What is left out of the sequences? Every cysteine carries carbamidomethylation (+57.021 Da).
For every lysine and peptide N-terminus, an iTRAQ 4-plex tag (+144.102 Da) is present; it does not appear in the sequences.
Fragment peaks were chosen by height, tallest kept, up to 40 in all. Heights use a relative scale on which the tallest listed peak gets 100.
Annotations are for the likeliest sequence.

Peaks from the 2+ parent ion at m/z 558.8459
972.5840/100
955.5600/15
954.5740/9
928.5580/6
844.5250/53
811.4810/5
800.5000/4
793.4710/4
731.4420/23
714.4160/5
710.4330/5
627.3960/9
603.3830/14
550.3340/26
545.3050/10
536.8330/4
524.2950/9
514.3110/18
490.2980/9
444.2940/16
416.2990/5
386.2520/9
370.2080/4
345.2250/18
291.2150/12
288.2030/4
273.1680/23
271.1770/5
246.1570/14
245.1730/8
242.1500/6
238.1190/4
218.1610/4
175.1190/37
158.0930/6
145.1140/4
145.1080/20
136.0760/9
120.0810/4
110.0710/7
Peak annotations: y1 +R 175.1190, y2 +I 288.2030, y4 +TT 490.2980, y5 +L 603.3830, y6 +Q 731.4420, y7 +L 844.5250, b1 +Q 273.1680, b2 +L 386.2520, b3 +Q 514.3110, b4 +L 627.3960, y1-17 158.0930, y2-17 271.1770, y6-17 714.4160, b5-18 710.4330, b6-18 811.4810, a1 245.1730, p-17^2+ 550.3340, int. LQ 242.1500, cleaved tag 145.1080
Suggested sequence: QLQLTTIR 0.99
Mods: only the fixed ones
Chemical formula: C46[13C]3H89N14[15N]O14
Precursor error: -1.1 ppm
Matched intensity: 52%
Backbone bonds with an ion: 6 of 7
Taxon: Mus musculus
Order taken from the database: none

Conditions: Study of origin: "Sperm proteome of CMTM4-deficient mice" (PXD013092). Species: Mus musculus. Recorded for this sample: material: sperm; itraq mix: Cmtm4 knockout and wild type. Enzyme: trypsin. What were the spectra measured on? Q Exactive.